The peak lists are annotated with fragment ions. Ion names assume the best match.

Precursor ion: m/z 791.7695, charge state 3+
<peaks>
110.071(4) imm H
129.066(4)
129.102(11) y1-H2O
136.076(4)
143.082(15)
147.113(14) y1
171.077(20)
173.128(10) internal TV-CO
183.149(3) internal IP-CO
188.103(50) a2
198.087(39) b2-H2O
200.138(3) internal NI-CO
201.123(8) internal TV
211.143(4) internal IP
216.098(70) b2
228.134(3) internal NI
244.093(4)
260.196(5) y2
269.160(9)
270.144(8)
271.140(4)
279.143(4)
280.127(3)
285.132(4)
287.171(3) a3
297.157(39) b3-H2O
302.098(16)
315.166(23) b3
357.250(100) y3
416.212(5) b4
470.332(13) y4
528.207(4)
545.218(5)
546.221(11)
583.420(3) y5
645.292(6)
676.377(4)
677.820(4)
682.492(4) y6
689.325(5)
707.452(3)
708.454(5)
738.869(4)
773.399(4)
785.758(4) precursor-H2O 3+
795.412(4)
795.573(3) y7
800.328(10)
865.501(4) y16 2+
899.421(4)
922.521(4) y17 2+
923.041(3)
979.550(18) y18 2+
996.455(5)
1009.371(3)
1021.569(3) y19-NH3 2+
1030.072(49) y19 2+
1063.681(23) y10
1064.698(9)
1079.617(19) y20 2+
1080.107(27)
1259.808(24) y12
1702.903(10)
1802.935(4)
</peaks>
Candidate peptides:
* NTVTNNGEFHPVPGNIVLIPLK: 99%
Modifications: none
Molecular formula: C108H173N29O31
Calculated mass: 2372.2852 Da
Precursor error: +0.6 ppm
Explained intensity: 71%
Cleavages seen: 14 of 21
Protein's organism: Liquorilactobacillus nagelii
Order taken from the database: N1-T2, G7-H10, P11-V12, P13-N15

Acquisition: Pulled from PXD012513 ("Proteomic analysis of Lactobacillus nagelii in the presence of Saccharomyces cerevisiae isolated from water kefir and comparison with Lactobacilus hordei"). The sample: organism: Liquorilactobacillus hordei; strain: TMW 1.1822; material: whole culture cells; treatment: none (single culture); time: 10 hour; medium: water kefir medium. Proteins were subjected to digestion with trypsin. Recorded with HCD fragmentation (instrument: Q Exactive HF).